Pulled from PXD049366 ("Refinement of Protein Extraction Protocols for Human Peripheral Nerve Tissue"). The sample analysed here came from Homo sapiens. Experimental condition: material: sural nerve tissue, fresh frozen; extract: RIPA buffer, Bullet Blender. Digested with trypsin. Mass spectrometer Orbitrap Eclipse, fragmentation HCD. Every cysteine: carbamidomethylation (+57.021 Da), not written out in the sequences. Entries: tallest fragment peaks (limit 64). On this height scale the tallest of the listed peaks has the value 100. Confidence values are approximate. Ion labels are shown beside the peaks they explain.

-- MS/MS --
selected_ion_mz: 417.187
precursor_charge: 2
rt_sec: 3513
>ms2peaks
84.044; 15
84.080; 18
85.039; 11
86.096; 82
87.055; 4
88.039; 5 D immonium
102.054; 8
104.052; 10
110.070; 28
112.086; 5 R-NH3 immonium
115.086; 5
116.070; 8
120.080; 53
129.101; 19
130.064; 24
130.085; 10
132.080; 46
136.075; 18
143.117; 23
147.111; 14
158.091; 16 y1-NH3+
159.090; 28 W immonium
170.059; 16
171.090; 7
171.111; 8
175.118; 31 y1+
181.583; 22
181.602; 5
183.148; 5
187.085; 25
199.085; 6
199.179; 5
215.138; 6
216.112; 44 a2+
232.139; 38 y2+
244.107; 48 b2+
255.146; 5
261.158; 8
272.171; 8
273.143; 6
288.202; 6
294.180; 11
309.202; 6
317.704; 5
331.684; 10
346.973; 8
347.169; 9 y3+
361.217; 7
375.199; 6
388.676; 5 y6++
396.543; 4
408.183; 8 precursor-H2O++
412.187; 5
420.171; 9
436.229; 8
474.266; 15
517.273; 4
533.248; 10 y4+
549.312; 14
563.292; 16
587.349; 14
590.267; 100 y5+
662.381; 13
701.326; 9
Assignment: GWGWDGR
Match probability: 0.99
Modifications: none; Formula: C38H48N12O10; Monoisotopic mass: 832.3616 Da; Matched intensity: 33%; Bond coverage: 6 of 6; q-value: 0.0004; Protein: Periaxin (PRX, Q9BXM0); Neutral mass: 832.359 Da
Likely co-fragmented peptide: NLHALILVNNK, charge 3, m/z 416.92; its peaks: y1+ 147.11, y3+ 375.20, b4+ 436.23, y4+ 474.27, b5+ 549.31, y5+ 587.35